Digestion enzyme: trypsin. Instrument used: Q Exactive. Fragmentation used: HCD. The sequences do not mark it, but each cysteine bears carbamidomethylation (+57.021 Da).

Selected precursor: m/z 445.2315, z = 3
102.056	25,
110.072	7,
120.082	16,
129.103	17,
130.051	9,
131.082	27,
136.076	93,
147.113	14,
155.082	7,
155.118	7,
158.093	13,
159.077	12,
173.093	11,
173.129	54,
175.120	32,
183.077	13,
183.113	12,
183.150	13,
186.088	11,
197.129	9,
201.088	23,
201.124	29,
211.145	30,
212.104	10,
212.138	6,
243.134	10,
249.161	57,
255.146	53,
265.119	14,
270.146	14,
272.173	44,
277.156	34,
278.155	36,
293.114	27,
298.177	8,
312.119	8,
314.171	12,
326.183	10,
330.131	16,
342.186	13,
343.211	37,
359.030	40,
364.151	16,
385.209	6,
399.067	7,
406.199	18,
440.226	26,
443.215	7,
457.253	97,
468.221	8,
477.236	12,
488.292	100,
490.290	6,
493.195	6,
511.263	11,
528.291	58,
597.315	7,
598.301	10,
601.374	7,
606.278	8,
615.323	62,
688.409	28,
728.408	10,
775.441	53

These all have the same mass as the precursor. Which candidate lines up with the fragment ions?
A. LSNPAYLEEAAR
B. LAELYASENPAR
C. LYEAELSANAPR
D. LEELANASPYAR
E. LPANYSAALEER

LYEAELSANAPR (C). Ion matches (b and y): 2 for A, 4 for B, 11 for C, 2 for D and 2 for E.

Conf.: 99%
What each peak is: 175.120: y1; 272.173: y2; 343.211: y3; 457.253: y4; 528.291: y5; 615.323: y6; 728.408: y7; 277.156: b2; 406.199: b3; 477.236: b4; 606.278: b5; 158.093: y1-NH3; 255.146: y2-NH3; 326.183: y3-NH3; 440.226: y4-NH3; 511.263: y5-NH3; 597.315: y6-H2O; 598.301: y6-NH3; 249.161: a2; 131.082: internal-SA-CO; 159.077: internal-SA; 173.093: internal-EA-CO; 183.077: internal-EA-H2O; 186.088: internal-AN; 201.088: internal-EA; 243.134: internal-EL; 265.119: internal-YE-CO; 293.114: internal-YE; 312.119: internal-EAE-H2O; 314.171: internal-AEL; 330.131: internal-EAE; 364.151: internal-YEA; 443.215: internal-EAEL; 493.195: internal-YEAE; 102.056: immonium E; 136.076: immonium Y
Apparently also in the isolation window: ISSLPLMK [z=2] - 147.113: y1; 201.124: b2; 278.155: y2; 488.292: y4; 601.374: y5; 688.409: y6; 775.441: y7